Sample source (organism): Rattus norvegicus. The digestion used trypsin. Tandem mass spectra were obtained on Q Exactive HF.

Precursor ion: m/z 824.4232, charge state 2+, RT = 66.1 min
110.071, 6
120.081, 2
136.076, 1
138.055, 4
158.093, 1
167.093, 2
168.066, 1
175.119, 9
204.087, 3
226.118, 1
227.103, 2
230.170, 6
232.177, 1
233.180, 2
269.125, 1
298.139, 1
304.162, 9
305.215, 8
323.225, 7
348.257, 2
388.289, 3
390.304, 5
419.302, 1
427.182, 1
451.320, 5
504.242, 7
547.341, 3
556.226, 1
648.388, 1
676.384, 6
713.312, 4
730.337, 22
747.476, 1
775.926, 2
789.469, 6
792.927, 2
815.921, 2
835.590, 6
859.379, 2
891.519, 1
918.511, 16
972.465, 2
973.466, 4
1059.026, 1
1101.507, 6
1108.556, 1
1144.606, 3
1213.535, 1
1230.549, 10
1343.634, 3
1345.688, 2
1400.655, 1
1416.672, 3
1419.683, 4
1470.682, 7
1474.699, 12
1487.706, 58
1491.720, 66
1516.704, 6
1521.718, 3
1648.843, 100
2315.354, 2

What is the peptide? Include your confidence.
[TMTpro]-IEELEPEAEER [confident]

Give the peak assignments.
y1-NH3: 158.093
y1: 175.119
int PEA: 298.139
y2: 304.162
intact tag: 305.215
a1: 390.304
int EPEA: 427.182
y4: 504.242
b2: 547.341
int PEAEE: 556.226
a3: 648.388
b3: 676.384
y6-NH3: 713.312
y6: 730.337
b4: 789.469
y7: 859.379
b5: 918.511
y8: 972.465
y9: 1101.507
b7: 1144.606
y10: 1230.549

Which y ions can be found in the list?
y1, y2, y4, y6, y7, y8, y9 and y10.